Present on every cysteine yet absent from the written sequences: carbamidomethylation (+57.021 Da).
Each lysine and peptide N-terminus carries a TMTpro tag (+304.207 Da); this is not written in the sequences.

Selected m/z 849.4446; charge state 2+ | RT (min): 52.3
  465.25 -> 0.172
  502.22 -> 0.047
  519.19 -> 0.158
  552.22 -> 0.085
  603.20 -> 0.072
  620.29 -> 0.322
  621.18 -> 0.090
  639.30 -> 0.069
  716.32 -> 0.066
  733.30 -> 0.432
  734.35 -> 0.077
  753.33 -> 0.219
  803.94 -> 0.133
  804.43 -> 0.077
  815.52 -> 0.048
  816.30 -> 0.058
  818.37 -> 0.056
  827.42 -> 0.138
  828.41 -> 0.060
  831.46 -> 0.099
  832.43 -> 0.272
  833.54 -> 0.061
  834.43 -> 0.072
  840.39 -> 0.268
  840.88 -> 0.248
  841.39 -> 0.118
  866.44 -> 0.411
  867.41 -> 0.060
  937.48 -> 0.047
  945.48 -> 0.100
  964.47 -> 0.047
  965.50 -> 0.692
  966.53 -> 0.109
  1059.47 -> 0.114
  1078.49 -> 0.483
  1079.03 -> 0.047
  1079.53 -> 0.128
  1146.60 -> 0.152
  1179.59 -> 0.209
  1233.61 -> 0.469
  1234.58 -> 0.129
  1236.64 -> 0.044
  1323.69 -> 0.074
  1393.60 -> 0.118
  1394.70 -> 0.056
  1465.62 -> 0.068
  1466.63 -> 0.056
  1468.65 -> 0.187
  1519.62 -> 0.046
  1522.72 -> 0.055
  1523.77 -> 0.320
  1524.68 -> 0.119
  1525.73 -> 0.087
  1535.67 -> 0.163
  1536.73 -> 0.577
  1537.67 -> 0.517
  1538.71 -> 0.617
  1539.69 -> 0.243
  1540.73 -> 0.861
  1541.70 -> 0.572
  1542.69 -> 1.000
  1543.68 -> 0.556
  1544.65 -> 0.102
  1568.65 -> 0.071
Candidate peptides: {"CSSNLVLTGSAER": "99%"}
Molecular formula: C63[13C]7H121N19[15N]2O25S | Matched intensity: 45% | Backbone bonds with an ion: 12 of 12 | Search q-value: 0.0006 | Precursor neutral mass: 1696.875 Da | Order taken from the database: none
Labelled peaks:
  465.25 -> 0.172 b1
  502.22 -> 0.047 y5-NH3
  519.19 -> 0.158 y5
  552.22 -> 0.085 b2
  603.20 -> 0.072 y6-NH3
  620.29 -> 0.322 y6
  621.18 -> 0.090 unassigned
  639.30 -> 0.069 b3
  716.32 -> 0.066 y7-NH3
  733.30 -> 0.432 y7
  734.35 -> 0.077 y7 M+1
  753.33 -> 0.219 b4
  803.94 -> 0.133 unassigned
  804.43 -> 0.077 unassigned
  815.52 -> 0.048 y8-NH3
  816.30 -> 0.058 unassigned
  818.37 -> 0.056 unassigned
  827.42 -> 0.138 unassigned
  828.41 -> 0.060 unassigned
  831.46 -> 0.099 unassigned
  832.43 -> 0.272 y8
  833.54 -> 0.061 y8 M+1
  834.43 -> 0.072 unassigned
  840.39 -> 0.268 prec-H2O 2+
  840.88 -> 0.248 unassigned
  841.39 -> 0.118 unassigned
  866.44 -> 0.411 b5
  867.41 -> 0.060 b5 M+1
  937.48 -> 0.047 a6
  945.48 -> 0.100 y9
  964.47 -> 0.047 unassigned
  965.50 -> 0.692 b6
  966.53 -> 0.109 b6 M+1
  1059.47 -> 0.114 y10
  1078.49 -> 0.483 b7
  1079.03 -> 0.047 unassigned
  1079.53 -> 0.128 unassigned
  1146.60 -> 0.152 y11
  1179.59 -> 0.209 b8
  1233.61 -> 0.469 y12
  1234.58 -> 0.129 y12 M+1
  1236.64 -> 0.044 b9
  1323.69 -> 0.074 b10
  1393.60 -> 0.118 unassigned
  1394.70 -> 0.056 b11
  1465.62 -> 0.068 unassigned
  1466.63 -> 0.056 unassigned
  1468.65 -> 0.187 unassigned
  1519.62 -> 0.046 unassigned
  1522.72 -> 0.055 unassigned
  1523.77 -> 0.320 b12
  1524.68 -> 0.119 b12 M+1
  1525.73 -> 0.087 unassigned
  1535.67 -> 0.163 unassigned
  1536.73 -> 0.577 unassigned
  1537.67 -> 0.517 unassigned
  1538.71 -> 0.617 unassigned
  1539.69 -> 0.243 unassigned
  1540.73 -> 0.861 unassigned
  1541.70 -> 0.572 unassigned
  1542.69 -> 1.000 unassigned
  1543.68 -> 0.556 unassigned
  1544.65 -> 0.102 unassigned
  1568.65 -> 0.071 unassigned

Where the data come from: Sample organism: Macaca mulatta. The sample: run type: fraction series; material: seminal fluid; mixed conditions: pre-THC, moderate THC, heavy THC and post-discontinuation samples plus pooled reference. The protease used was trypsin. The instrument was Orbitrap Fusion. Fragment tolerance: 0.5 m/z.